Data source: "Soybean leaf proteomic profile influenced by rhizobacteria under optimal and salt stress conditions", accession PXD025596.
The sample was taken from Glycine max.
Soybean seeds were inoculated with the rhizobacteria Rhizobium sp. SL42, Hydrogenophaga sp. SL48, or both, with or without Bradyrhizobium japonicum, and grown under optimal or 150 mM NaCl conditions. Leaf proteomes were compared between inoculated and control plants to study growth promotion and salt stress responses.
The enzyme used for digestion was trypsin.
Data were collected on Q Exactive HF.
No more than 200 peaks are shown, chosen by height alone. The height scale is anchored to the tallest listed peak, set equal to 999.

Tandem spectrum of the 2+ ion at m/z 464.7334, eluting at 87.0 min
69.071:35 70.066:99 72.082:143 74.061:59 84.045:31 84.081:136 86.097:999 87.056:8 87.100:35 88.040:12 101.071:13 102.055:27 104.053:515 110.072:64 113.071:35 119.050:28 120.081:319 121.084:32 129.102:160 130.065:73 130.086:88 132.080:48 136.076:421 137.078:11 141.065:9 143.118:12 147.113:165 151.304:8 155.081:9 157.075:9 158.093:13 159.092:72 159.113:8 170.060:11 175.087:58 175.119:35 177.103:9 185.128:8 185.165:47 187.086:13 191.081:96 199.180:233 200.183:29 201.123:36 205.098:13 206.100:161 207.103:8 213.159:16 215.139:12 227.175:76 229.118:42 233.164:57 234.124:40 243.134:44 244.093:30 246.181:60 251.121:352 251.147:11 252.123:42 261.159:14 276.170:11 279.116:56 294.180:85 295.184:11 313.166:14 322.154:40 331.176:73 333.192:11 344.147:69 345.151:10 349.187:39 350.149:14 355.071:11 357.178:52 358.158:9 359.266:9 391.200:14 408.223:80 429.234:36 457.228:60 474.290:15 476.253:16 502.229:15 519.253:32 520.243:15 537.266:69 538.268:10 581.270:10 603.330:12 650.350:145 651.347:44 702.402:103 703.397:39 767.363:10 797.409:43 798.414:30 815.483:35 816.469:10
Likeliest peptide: MFIENFK, 99%
Share of listed intensity explained: 56% | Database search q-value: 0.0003 | Measured neutral mass: 927.452 Da | Order not shown by the fragments: M1-F2
Assigned peaks:
84.045: imm. E-H2O
84.081: imm. K-NH3
86.097: imm. L/I
87.056: imm. N
87.100: imm. L/I isotope
102.055: imm. E
104.053: imm. M
120.081: imm. F
121.084: imm. F isotope
129.102: y1-H2O
130.086: y1-NH3
147.113: y1
215.139: internal IE-CO
233.164: internal FI-CO
243.134: internal IE
244.093: internal EN
251.121: a2
252.123: a2 isotope
261.159: internal FI
276.170: y2-H2O
279.116: b2
294.180: y2
295.184: y2 isotope
357.178: internal IEN
391.200: y3-NH3
408.223: y3
519.253: y4-H2O
520.243: y4-NH3
537.266: y4
538.268: y4 isotope
650.350: y5
651.347: y5 isotope